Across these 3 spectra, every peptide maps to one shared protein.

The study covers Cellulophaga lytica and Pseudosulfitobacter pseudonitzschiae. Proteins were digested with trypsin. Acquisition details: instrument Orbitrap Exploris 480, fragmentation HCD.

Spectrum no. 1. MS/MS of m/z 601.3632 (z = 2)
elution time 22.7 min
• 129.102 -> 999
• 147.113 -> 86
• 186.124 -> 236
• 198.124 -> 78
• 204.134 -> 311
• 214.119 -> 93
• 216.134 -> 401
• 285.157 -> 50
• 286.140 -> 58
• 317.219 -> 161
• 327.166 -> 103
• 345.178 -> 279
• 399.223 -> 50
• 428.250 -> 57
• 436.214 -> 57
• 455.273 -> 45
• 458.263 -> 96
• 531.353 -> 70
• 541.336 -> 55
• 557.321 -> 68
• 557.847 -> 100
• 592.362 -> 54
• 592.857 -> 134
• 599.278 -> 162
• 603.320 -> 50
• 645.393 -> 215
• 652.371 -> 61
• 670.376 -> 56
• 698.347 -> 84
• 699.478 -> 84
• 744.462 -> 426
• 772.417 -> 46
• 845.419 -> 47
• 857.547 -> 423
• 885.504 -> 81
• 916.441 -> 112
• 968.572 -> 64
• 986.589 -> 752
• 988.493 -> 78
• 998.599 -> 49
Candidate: SKEIVNTLIGK [high]
Annotated peaks:
• 129.102 -> 999 = y1-H2O
• 147.113 -> 86 = y1
• 186.124 -> 236 = y2-H2O
• 198.124 -> 78 = b2-H2O
• 204.134 -> 311 = y2
• 214.119 -> 93 = int(VN)
• 216.134 -> 401 = b2
• 285.157 -> 50 = unassigned
• 286.140 -> 58 = unassigned
• 317.219 -> 161 = y3
• 327.166 -> 103 = b3-H2O
• 345.178 -> 279 = b3
• 399.223 -> 50 = unassigned
• 428.250 -> 57 = int(IVNT)
• 436.214 -> 57 = unassigned
• 455.273 -> 45 = unassigned
• 458.263 -> 96 = b4
• 531.353 -> 70 = y5
• 541.336 -> 55 = unassigned
• 557.321 -> 68 = unassigned
• 557.847 -> 100 = y10 2+
• 592.362 -> 54 = precursor-H2O 2+
• 592.857 -> 134 = unassigned
• 599.278 -> 162 = unassigned
• 603.320 -> 50 = unassigned
• 645.393 -> 215 = y6
• 652.371 -> 61 = unassigned
• 670.376 -> 56 = unassigned
• 698.347 -> 84 = unassigned
• 699.478 -> 84 = unassigned
• 744.462 -> 426 = y7
• 772.417 -> 46 = b7
• 845.419 -> 47 = unassigned
• 857.547 -> 423 = y8
• 885.504 -> 81 = b8
• 916.441 -> 112 = unassigned
• 968.572 -> 64 = y9-H2O
• 986.589 -> 752 = y9
• 988.493 -> 78 = unassigned
• 998.599 -> 49 = b9

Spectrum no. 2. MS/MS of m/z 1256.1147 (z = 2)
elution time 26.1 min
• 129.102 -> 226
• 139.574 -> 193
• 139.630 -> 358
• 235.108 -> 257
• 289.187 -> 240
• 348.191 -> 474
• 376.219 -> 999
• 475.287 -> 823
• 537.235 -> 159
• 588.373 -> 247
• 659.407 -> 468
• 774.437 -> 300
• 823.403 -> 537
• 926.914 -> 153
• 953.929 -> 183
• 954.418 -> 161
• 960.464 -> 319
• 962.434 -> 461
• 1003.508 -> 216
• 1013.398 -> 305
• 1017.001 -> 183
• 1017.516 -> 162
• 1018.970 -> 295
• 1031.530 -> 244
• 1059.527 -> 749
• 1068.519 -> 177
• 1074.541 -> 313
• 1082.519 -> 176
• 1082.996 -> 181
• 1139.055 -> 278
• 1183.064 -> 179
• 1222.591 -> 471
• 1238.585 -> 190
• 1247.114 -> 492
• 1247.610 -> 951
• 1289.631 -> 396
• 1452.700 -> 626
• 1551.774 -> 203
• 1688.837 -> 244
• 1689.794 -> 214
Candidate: SFLMTKDHVYSQANDDAIVSAAK [high]
Annotated peaks:
• 129.102 -> 226 = y1-H2O
• 139.574 -> 193 = unassigned
• 139.630 -> 358 = unassigned
• 235.108 -> 257 = b2
• 289.187 -> 240 = y3
• 348.191 -> 474 = b3
• 376.219 -> 999 = y4
• 475.287 -> 823 = y5
• 537.235 -> 159 = unassigned
• 588.373 -> 247 = y6
• 659.407 -> 468 = y7
• 774.437 -> 300 = y8
• 823.403 -> 537 = b7
• 926.914 -> 153 = b16 2+
• 953.929 -> 183 = b17-NH3 2+
• 954.418 -> 161 = unassigned
• 960.464 -> 319 = b8
• 962.434 -> 461 = b17 2+
• 1003.508 -> 216 = y10
• 1013.398 -> 305 = unassigned
• 1017.001 -> 183 = y19 2+
• 1017.516 -> 162 = unassigned
• 1018.970 -> 295 = b18 2+
• 1031.530 -> 244 = a9
• 1059.527 -> 749 = b9
• 1068.519 -> 177 = b19 2+
• 1074.541 -> 313 = y11
• 1082.519 -> 176 = y20 2+
• 1082.996 -> 181 = unassigned
• 1139.055 -> 278 = y21 2+
• 1183.064 -> 179 = b22 2+
• 1222.591 -> 471 = b10
• 1238.585 -> 190 = unassigned
• 1247.114 -> 492 = precursor-H2O 2+
• 1247.610 -> 951 = precursor-NH3 2+
• 1289.631 -> 396 = y13
• 1452.700 -> 626 = y14
• 1551.774 -> 203 = y15
• 1688.837 -> 244 = y16
• 1689.794 -> 214 = unassigned

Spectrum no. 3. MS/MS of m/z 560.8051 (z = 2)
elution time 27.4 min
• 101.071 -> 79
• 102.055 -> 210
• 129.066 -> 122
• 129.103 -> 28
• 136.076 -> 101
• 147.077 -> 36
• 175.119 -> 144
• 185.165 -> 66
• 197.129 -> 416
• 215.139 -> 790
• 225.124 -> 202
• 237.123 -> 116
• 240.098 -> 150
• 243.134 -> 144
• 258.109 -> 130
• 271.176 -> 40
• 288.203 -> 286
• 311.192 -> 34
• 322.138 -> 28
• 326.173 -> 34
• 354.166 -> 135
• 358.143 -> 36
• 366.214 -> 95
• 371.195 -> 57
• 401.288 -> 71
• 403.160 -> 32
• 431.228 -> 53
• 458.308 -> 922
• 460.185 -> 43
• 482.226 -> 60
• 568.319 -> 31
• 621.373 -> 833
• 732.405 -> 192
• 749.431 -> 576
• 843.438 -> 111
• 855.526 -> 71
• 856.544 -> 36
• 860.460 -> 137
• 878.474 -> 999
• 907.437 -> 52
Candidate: EIEQYGILR [high]
Annotated peaks:
• 101.071 -> 79 = Imm-Q
• 102.055 -> 210 = a1
• 129.066 -> 122 = unassigned
• 129.103 -> 28 = unassigned
• 136.076 -> 101 = Imm-Y
• 147.077 -> 36 = unassigned
• 175.119 -> 144 = y1
• 185.165 -> 66 = unassigned
• 197.129 -> 416 = unassigned
• 215.139 -> 790 = a2
• 225.124 -> 202 = b2-H2O
• 237.123 -> 116 = unassigned
• 240.098 -> 150 = int(EQ-H2O)
• 243.134 -> 144 = b2
• 258.109 -> 130 = int(EQ)
• 271.176 -> 40 = y2-NH3
• 288.203 -> 286 = y2
• 311.192 -> 34 = y5 2+
• 322.138 -> 28 = unassigned
• 326.173 -> 34 = unassigned
• 354.166 -> 135 = b3-H2O
• 358.143 -> 36 = unassigned
• 366.214 -> 95 = unassigned
• 371.195 -> 57 = int(IEQ)
• 401.288 -> 71 = y3
• 403.160 -> 32 = unassigned
• 431.228 -> 53 = y7-NH3 2+
• 458.308 -> 922 = y4
• 460.185 -> 43 = unassigned
• 482.226 -> 60 = b4-H2O
• 568.319 -> 31 = unassigned
• 621.373 -> 833 = y5
• 732.405 -> 192 = y6-NH3
• 749.431 -> 576 = y6
• 843.438 -> 111 = unassigned
• 855.526 -> 71 = unassigned
• 856.544 -> 36 = unassigned
• 860.460 -> 137 = y7-H2O
• 878.474 -> 999 = y7
• 907.437 -> 52 = unassigned

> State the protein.
DNA helicase RecQ (Celly_0030, F0RFC3, Cellulophaga lytica).

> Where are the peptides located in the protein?
SKEIVNTLIGK (435-445), EIEQYGILR (488-496), SFLMTKDHVYSQANDDAIVSAAK (510-532).

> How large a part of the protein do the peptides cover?
The covered part amounts to 43 of 733 residues (6%).